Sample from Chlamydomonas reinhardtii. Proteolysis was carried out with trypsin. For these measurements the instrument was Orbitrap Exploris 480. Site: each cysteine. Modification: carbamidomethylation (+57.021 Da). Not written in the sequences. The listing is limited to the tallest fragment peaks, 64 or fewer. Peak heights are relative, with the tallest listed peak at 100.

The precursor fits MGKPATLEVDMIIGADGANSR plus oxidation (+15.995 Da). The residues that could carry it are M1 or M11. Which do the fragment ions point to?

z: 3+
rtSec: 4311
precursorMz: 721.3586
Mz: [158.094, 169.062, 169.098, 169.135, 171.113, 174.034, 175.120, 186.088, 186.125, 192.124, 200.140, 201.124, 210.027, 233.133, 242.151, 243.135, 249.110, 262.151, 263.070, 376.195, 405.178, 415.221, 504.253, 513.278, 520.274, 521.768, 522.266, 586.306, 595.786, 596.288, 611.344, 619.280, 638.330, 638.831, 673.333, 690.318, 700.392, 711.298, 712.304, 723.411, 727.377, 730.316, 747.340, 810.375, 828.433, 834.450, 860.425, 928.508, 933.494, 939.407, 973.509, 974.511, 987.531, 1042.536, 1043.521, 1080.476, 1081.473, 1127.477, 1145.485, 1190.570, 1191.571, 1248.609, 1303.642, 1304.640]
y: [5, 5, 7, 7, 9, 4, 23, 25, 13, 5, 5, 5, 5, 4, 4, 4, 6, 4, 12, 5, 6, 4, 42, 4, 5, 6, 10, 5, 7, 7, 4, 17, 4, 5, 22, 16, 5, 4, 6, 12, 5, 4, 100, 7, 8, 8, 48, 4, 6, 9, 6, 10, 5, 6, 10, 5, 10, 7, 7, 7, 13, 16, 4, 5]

Ion evidence (b10^2 at 521.768, b8 at 828.433 and b10 at 1042.536) fits M11, not M1. The modified residue is M11: MGKPATLEVDM(ox)IIGADGANSR.

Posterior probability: 99%
Ion assignments:
- 175.120: y1
- 262.151: y2
- 376.195: y3
- 504.253: y5
- 619.280: y6
- 690.318: y7
- 747.340: y8
- 860.425: y9
- 973.509: y10
- 243.135: b5^2
- 586.306: b6
- 828.433: b8
- 1042.536: b10
- 521.768: b10^2
- 158.094: y1-NH3
- 730.316: y8-NH3
- 169.098: int. PA
- 171.113: int. IG
- 186.088: int. AN
- 186.125: int. GK
- 242.151: int. IGA
- 263.070: int. DM(ox)
- 415.221: int. ATLE
- 611.344: int. PATLEV